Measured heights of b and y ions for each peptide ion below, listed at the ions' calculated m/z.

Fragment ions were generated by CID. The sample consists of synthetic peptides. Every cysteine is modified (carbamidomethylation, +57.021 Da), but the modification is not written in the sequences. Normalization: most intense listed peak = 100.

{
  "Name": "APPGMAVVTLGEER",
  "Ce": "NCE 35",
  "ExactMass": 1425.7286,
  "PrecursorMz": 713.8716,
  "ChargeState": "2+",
  "peakList": {"266.150": [1, "b3"], "304.162": [7, "y2"], "323.171": [2, "b4"], "433.204": [7, "y3"], "451.751": [2, "y8^2"], "454.212": [20, "b5"], "487.269": [3, "y9^2"], "490.226": [34, "y4"], "525.249": [21, "b6"], "603.310": [16, "y5"], "624.317": [37, "b7"], "629.827": [70, "y12^2"], "678.353": [99, "y13^2"], "704.357": [69, "y6"], "723.386": [20, "b8"], "803.426": [46, "y7"], "824.433": [11, "b9"], "902.494": [32, "y8"], "937.518": [21, "b10"], "973.531": [39, "y9"], "994.539": [7, "b11"], "1104.572": [7, "y10"], "1123.582": [7, "b12"], "1161.593": [10, "y11"], "1252.624": [2, "b13"], "1258.646": [100, "y12"]}
}

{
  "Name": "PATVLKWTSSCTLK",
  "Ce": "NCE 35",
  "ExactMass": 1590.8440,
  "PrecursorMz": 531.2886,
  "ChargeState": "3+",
  "peakList": {"169.097": [7, "b2"], "260.197": [2, "y2"], "261.141": [2, "y4^2"], "270.145": [6, "b3"], "361.245": [2, "y3"], "369.213": [7, "b4"], "398.739": [9, "b7^2"], "449.263": [3, "b8^2"], "482.297": [19, "b5"], "491.737": [13, "y8^2"], "521.275": [4, "y4"], "555.784": [6, "y9^2"], "608.307": [8, "y5"], "610.392": [9, "b6"], "612.326": [18, "y10^2"], "616.311": [3, "b11^2"], "661.860": [12, "y11^2"], "666.834": [5, "b12^2"], "695.339": [25, "y6"], "712.384": [100, "y12^2"], "723.376": [6, "b13^2"], "747.903": [42, "y13^2"], "796.472": [23, "b7"], "982.466": [12, "y8"], "984.551": [1, "b9"]}
}

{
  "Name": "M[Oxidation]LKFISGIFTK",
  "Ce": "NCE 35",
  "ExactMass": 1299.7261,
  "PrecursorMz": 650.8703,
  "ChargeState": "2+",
  "peakList": {"248.160": [12, "y2"], "261.127": [9, "b2"], "325.191": [3, "b5^2"], "389.222": [12, "b3"], "395.229": [21, "y3"], "453.760": [3, "b8^2"], "456.763": [2, "y8^2"], "508.313": [5, "y4"], "520.811": [21, "y9^2"], "527.294": [4, "b9^2"], "536.290": [17, "b4"], "565.334": [13, "y5"], "577.818": [9, "b10^2"], "736.406": [4, "b6"], "765.451": [40, "y7"], "793.428": [8, "b7"], "906.512": [22, "b8"], "912.519": [100, "y8"], "1040.614": [36, "y9"], "1053.580": [14, "b9"], "1153.698": [5, "y10"], "1154.628": [14, "b10"]}
}

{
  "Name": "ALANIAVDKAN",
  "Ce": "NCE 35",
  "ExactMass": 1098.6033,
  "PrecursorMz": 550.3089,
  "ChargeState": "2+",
  "peakList": {"185.128": [7, "b2"], "204.098": [3, "y2"], "256.166": [5, "b3"], "332.193": [11, "y3"], "365.708": [2, "y7^2"], "370.208": [16, "b4"], "422.730": [2, "y8^2"], "447.220": [39, "y4"], "448.764": [9, "b9^2"], "458.248": [20, "y9^2"], "483.293": [52, "b5"], "484.282": [20, "b10^2"], "514.790": [18, "y10^2"], "554.330": [3, "b6"], "617.325": [100, "y6"], "653.398": [14, "b7"], "730.409": [13, "y7"], "768.425": [14, "b8"], "844.452": [11, "y8"], "896.520": [13, "b9"], "915.489": [13, "y9"], "967.557": [46, "b10"]}
}

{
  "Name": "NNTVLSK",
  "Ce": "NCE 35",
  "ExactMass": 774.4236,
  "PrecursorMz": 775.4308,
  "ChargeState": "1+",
  "peakList": {"229.093": [15, "b2"], "234.145": [9, "y2"], "330.141": [32, "b3"], "347.229": [100, "y3"], "429.209": [53, "b4"], "446.297": [47, "y4"], "542.293": [51, "b5"], "547.345": [44, "y5"], "629.325": [31, "b6"], "661.388": [18, "y6"]}
}

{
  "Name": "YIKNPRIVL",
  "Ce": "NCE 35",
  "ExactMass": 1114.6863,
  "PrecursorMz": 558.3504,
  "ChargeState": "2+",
  "peakList": {"231.170": [4, "y2"], "260.150": [4, "b4^2"], "277.155": [14, "b2"], "299.208": [3, "y5^2"], "344.254": [2, "y3"], "356.229": [4, "y6^2"], "386.727": [5, "b6^2"], "405.250": [7, "b3"], "420.277": [85, "y7^2"], "443.269": [14, "b7^2"], "476.819": [13, "y8^2"], "492.803": [100, "b8^2"], "500.355": [5, "y4"], "519.293": [36, "b4"], "597.408": [65, "y5"], "616.345": [2, "b5"], "711.451": [73, "y6"], "772.446": [2, "b6"], "839.546": [48, "y7"], "885.531": [8, "b7"], "984.599": [7, "b8"]}
}

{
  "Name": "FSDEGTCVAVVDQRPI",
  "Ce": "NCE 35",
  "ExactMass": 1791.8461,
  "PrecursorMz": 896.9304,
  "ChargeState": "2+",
  "peakList": {"350.135": [1, "b3"], "385.256": [9, "y3"], "479.177": [4, "b4"], "498.795": [3, "y9^2"], "513.314": [62, "y4"], "536.199": [1, "b5"], "628.341": [87, "y5"], "629.335": [19, "y11^2"], "637.246": [5, "b6"], "722.367": [4, "y13^2"], "727.410": [100, "y6"], "779.880": [7, "y14^2"], "782.857": [17, "b14^2"], "797.277": [6, "b7"], "823.396": [2, "y15^2"], "826.478": [52, "y7"], "831.383": [5, "b15^2"], "967.383": [17, "b9"], "996.584": [20, "y9"], "1066.451": [38, "b10"], "1156.614": [22, "y10"], "1165.519": [35, "b11"], "1257.662": [7, "y11"], "1280.546": [20, "b12"], "1314.683": [15, "y12"], "1408.605": [6, "b13"], "1443.726": [1, "y13"], "1564.706": [17, "b14"]}
}

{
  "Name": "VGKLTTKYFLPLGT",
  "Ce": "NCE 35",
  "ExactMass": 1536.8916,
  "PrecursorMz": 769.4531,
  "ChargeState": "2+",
  "peakList": {"285.192": [3, "b3"], "387.224": [38, "y4"], "398.276": [6, "b4"], "499.324": [5, "b5"], "500.308": [11, "y5"], "576.345": [3, "b10^2"], "600.372": [6, "b6"], "624.871": [10, "b11^2"], "647.376": [2, "y6"], "681.413": [40, "b12^2"], "691.408": [9, "y12^2"], "709.924": [31, "b13^2"], "719.919": [4, "y13^2"], "728.466": [9, "b7"], "810.440": [3, "y7"], "891.530": [6, "b8"], "938.535": [6, "y8"], "1038.598": [18, "b9"], "1039.582": [17, "y9"], "1140.630": [13, "y10"], "1151.682": [100, "b10"], "1253.714": [7, "y11"]}
}

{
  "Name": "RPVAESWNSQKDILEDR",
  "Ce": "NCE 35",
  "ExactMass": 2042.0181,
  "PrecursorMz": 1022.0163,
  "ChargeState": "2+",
  "peakList": {"290.146": [3, "y2"], "353.230": [1, "b3"], "419.188": [1, "y3"], "424.267": [2, "b4"], "508.772": [2, "y8^2"], "532.273": [5, "y4"], "553.309": [16, "b5"], "640.341": [3, "b6"], "645.357": [100, "y5"], "699.842": [4, "b12^2"], "756.384": [3, "b13^2"], "760.384": [18, "y6"], "810.387": [2, "y13^2"], "812.926": [1, "b14^2"], "826.421": [6, "b7"], "877.447": [2, "b15^2"], "888.479": [4, "y7"], "895.439": [1, "y15^2"], "934.961": [9, "b16^2"], "940.464": [10, "b8"], "943.966": [6, "y16^2"], "1027.496": [3, "b9"], "1103.569": [7, "y9"], "1155.554": [11, "b10"], "1217.612": [4, "y10"], "1283.649": [18, "b11"], "1398.676": [82, "b12"], "1403.691": [4, "y11"], "1490.723": [17, "y12"], "1511.760": [3, "b13"], "1619.766": [2, "y13"], "1624.844": [1, "b14"], "1690.803": [3, "y14"], "1753.887": [12, "b15"], "1789.871": [10, "y15"], "1868.914": [33, "b16"], "1886.924": [6, "y16"]}
}